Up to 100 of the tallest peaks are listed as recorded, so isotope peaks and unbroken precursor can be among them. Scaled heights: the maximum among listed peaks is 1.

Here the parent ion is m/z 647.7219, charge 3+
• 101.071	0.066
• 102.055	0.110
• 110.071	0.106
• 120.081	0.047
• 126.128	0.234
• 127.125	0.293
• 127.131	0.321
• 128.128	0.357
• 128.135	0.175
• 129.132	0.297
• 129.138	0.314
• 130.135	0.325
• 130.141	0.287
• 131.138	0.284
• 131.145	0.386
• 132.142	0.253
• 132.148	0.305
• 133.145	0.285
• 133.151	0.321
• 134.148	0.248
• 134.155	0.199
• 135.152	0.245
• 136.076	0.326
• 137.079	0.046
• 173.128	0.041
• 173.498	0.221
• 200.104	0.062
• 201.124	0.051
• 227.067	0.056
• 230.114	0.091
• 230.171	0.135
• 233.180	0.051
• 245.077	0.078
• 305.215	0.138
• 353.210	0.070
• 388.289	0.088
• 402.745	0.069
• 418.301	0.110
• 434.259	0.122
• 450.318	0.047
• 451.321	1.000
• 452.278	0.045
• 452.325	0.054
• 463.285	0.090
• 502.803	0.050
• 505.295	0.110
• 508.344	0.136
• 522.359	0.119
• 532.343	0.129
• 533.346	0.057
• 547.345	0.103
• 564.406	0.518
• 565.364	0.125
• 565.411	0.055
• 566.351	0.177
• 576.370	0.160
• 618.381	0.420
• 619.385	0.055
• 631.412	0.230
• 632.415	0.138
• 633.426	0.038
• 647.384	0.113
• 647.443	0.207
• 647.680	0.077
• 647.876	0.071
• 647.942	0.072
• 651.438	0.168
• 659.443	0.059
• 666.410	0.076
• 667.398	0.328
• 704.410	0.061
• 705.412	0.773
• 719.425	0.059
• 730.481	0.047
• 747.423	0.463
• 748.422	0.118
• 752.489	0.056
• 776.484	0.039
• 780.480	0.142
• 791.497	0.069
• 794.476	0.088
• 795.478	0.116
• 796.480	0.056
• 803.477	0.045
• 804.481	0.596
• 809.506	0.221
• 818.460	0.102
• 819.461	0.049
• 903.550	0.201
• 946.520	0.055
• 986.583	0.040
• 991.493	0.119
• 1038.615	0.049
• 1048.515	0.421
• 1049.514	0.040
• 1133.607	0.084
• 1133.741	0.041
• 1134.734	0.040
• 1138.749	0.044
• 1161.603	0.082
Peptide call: [TMTpro]-GTIQ[Deamidated]VVTQGTSLK[TMTpro]
Est. probability: 0.99
Calculated mass: 1940.1439 Da
Precursor error: -0.0 ppm
Matched intensity: 57%
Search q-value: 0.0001
Protein: D-3-phosphoglycerate dehydrogenase (Phgdh, Q61753)
Organism: Mus musculus
Precursor neutral mass: 1940.144 Da
Order not shown by the fragments: G1-T2, T7-Q8
Peak assignments: 451.32 [y1]; 564.41 [y2]; 651.44 [y3]; 752.49 [y4]; 809.51 [y5]; 1038.62 [y7]; 463.29 [b2]; 576.37 [b3]; 705.41 [b4]; 804.48 [b5]; 903.55 [b6]; 633.43 [y3-H2O]; 791.50 [y5-H2O]; 986.58 [b7-H2O]; 776.48 [a5]; 101.07 [immonium Q]; 305.22 [intact tag]; 126.13 [tag reporter]; 127.13 [tag reporter]; 127.13 [tag reporter]; 128.13 [tag reporter]; 128.14 [tag reporter]; 129.13 [tag reporter]; 129.14 [tag reporter]; 130.14 [tag reporter]; 130.14 [tag reporter]; 131.14 [tag reporter]; 131.15 [tag reporter]; 132.14 [tag reporter]; 132.15 [tag reporter]; 133.15 [tag reporter]; 133.15 [tag reporter]; 134.15 [tag reporter]; 134.16 [tag reporter]; 135.15 [tag reporter]; 452.33 [y1 M+1]; 565.41 [y2 M+1]

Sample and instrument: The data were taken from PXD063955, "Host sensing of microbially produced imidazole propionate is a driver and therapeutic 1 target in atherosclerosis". In terms of species, the sample is from Mus musculus. Digestion was done with trypsin. Setup: Orbitrap Fusion, HCD.